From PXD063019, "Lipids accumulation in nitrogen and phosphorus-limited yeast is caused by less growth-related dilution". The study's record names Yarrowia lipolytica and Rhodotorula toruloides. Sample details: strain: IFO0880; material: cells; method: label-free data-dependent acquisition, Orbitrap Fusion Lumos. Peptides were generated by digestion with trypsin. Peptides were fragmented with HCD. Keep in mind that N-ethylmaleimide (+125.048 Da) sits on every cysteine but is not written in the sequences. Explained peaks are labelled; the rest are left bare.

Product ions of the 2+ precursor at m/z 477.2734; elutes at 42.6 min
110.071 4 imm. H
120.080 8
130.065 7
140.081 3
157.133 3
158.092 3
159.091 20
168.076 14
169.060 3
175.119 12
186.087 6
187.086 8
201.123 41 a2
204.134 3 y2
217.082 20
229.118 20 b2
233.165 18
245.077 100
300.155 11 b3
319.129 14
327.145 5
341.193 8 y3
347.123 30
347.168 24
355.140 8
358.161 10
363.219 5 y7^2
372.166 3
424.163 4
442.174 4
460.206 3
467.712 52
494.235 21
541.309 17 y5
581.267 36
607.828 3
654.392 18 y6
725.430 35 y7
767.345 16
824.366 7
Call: DLALSIHGK (99%)
Modified residues: none | Chemical formula: C42H72N12O13 | Mass error: -2.0 ppm | Share of listed intensity explained: 26% | Precursor neutral mass: 952.532 Da
Another precursor seems to contribute: QGWSFGDR, 2+, precursor 476.72. Ions: 175.12 y1, 186.09 b2, 347.17 y3, 372.17 b3, 494.24 y4, 581.27 y5, 767.35 y6, 824.37 y7